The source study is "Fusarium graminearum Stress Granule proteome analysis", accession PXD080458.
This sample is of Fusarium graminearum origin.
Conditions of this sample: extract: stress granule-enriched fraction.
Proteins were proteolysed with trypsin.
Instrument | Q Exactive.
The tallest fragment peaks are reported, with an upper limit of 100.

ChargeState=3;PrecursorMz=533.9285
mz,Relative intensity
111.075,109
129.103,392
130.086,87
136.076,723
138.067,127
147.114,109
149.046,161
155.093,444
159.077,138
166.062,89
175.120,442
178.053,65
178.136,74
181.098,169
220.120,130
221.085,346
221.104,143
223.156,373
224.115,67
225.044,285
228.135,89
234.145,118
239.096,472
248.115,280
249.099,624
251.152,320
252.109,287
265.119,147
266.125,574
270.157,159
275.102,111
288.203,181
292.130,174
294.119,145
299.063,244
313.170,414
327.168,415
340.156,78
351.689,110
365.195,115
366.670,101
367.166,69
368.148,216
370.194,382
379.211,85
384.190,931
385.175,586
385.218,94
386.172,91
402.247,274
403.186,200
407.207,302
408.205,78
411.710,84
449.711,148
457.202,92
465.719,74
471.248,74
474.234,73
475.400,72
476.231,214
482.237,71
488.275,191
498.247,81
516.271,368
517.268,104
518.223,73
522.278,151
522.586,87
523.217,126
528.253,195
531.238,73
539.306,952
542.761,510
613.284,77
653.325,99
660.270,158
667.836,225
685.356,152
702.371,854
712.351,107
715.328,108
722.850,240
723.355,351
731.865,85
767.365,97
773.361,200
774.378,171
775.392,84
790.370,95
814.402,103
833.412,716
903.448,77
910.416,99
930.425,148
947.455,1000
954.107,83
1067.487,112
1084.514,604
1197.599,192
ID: HQHIHNMYHNIR, probability 99%
Formula: C69H102N26O17S | Theoretical neutral mass: 1598.7637 Da | Intensity explained: 62% | Cleavages seen: 11 of 11 | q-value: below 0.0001 | From protein: Methylenetetrahydrofolate dehydrogenase [NAD(+)] (FUG_LOCUS431792, A0A4E9EFZ1) | Location: 191-202 | Species: Gibberella zeae | Order taken from the database: none
Ion assignments:
ion	m/z
imm(Y)	136.076
y1+	175.120
int. HI-CO	223.156
int. HN-CO	224.115
int. NI	228.135
b2-H2O+	248.115
b2-NH3+	249.099
int. HI	251.152
int. HN	252.109
b2+	266.125
y4++	270.157
y2+	288.203
b5++	327.168
y5++	351.689
int. IHN	365.195
int. QHI	379.211
b6++	384.190
b3-H2O+	385.175
y3-NH3+	385.218
y3+	402.247
b3+	403.186
b7++	449.711
y7-NH3++	465.719
y7++	474.234
a4+	488.275
b4+	516.271
y4-NH3+	522.278
prec-NH3+++	528.253
b8++	531.238
y4+	539.306
y8++	542.761
b5+	653.325
y10++	667.836
y5+	702.371
y11-NH3++	723.355
y11++	731.865
b6+	767.365
y6+	833.412
y7-NH3+	930.425
y7+	947.455
y8-NH3+	1067.487
y8+	1084.514
y9+	1197.599